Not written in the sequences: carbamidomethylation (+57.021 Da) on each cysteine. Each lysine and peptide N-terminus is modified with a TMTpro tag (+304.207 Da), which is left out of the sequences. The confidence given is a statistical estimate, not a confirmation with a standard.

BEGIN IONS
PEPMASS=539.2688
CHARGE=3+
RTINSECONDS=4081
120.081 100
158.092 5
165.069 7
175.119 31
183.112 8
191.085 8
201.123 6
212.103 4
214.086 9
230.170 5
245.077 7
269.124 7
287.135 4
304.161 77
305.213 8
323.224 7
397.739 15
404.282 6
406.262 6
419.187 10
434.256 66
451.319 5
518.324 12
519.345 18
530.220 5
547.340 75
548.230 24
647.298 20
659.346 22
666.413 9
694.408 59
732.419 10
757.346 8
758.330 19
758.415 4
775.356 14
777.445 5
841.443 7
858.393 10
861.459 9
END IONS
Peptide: EIFM[+15.9949]QVEDER
Confidence: very high
Formula: C63[13C]7H111N15[15N]2O24S
Share of listed intensity explained: 80%
Bonds covered: 9 of 9
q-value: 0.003
Source protein: Myosin-10 (MYH10, P35580)
Species: Homo sapiens
Peaks accounted for: 120.081 is imm(F), 158.092 is y1-17, 175.119 is y1, 245.077 is ED internal, 287.135 is y2-17, 304.161 is y2, 305.213 is whole tag, 406.262 is a1, 419.187 is y3, 434.256 is b1, 519.345 is a2, 530.220 is y4-18, 547.340 is b2, 548.230 is y4, 647.298 is y5, 666.413 is a3, 694.408 is b3, 757.346 is y6-18, 758.330 is y6-17, 775.356 is y6, 777.445 is b4-64, 841.443 is b4, 858.393 is y7-64

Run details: Species sampled: Homo sapiens. Proteins were subjected to digestion with trypsin. These are HCD spectra acquired on Orbitrap Exploris 480.